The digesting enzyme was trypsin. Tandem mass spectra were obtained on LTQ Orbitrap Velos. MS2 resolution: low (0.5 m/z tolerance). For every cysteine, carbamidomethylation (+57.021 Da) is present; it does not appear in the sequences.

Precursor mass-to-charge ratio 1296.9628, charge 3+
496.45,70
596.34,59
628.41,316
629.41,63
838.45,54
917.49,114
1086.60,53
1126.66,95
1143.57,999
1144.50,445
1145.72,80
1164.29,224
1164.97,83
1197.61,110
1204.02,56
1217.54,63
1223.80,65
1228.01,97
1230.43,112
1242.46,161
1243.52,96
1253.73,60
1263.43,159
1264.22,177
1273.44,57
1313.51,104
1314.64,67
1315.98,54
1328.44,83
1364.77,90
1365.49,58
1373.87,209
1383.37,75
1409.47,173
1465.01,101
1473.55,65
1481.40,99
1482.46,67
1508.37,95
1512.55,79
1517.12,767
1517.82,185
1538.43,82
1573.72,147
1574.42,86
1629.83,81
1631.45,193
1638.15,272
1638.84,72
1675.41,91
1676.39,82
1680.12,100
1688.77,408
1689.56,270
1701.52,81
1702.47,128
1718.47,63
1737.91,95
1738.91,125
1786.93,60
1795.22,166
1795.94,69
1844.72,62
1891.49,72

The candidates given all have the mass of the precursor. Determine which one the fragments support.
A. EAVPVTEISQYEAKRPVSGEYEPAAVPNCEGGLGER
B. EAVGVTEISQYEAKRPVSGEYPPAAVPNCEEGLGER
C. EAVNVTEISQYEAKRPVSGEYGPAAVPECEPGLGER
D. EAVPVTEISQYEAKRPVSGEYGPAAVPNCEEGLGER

Answer: C, EAVNVTEISQYEAKRPVSGEYGPAAVPECEPGLGER. Count the b and y ions that match: 10 for A, 5 for B, 25 for C and 10 for D.

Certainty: 99%
Peaks accounted for: 596.34 -> b6-H2O | 628.41 -> y6 | 629.41 -> y6 iso1 | 838.45 -> b8-H2O | 917.49 -> y8 | 1143.57 -> y10 | 1144.50 -> y10 iso1 | 1164.29 -> y22++ | 1197.61 -> y33+++ | 1217.54 -> b11-NH3 | 1228.01 -> y23++ | 1230.43 -> y34+++ | 1328.44 -> y25++ | 1364.77 -> b26-H2O++ | 1373.87 -> b26++ | 1508.37 -> y28-H2O++ | 1517.12 -> y28++ | 1573.72 -> y29++ | 1631.45 -> b30++ | 1638.15 -> y30++ | 1680.12 -> b31++ or y31-H2O++ | 1688.77 -> y31++ | 1795.22 -> y33++